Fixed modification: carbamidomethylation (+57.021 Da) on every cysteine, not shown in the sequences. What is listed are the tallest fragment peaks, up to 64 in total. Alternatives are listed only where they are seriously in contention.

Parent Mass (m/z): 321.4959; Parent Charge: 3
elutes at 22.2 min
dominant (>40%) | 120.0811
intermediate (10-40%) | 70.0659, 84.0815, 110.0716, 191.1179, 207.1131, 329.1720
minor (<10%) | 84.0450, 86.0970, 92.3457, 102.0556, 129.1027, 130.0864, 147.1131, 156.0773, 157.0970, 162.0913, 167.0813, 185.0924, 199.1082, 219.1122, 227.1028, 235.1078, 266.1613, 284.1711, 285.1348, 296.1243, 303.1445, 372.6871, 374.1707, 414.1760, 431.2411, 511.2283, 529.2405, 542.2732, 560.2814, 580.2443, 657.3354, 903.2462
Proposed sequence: AFSPEFHK
ID confidence: 0.99
PTMs: none
Chemical formula: C46H63N11O12
Calculated monoisotopic mass: 961.4658 Da
Mass error: +0.1 ppm
Backbone bonds with an ion: 6 of 7
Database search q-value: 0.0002
Residues the ladder does not order: A1-F2
Marked peaks: imm F (120.0811), a2+ (191.1179), imm P (70.0659), y5++ (329.1720), internal FS-CO (207.1131), imm K-NH3 (84.0815), imm H (110.0716), y4+ (560.2814), internal SP-CO (157.0970), internal FH (285.1348), y5+ (657.3354), y1+ (147.1131), y2+ (284.1711), y4-H2O+ (542.2732), y3+ (431.2411), y1-H2O+ (129.1027), y2-H2O+ (266.1613), y6++ (372.6871), y1-NH3+ (130.0864), b2+ (219.1122), internal SP (185.0924), internal EFH (414.1760), internal PE (227.1028), internal PE-CO (199.1082), internal FS (235.1078), internal PEF (374.1707), imm E (102.0556), internal PEFH (511.2283), imm E-H2O (84.0450), internal SP-H2O (167.0813)

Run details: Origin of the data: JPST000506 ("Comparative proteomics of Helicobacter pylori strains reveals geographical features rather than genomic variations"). Experimental condition: organism: Helicobacter pylori. Proteins were cut into peptides with trypsin.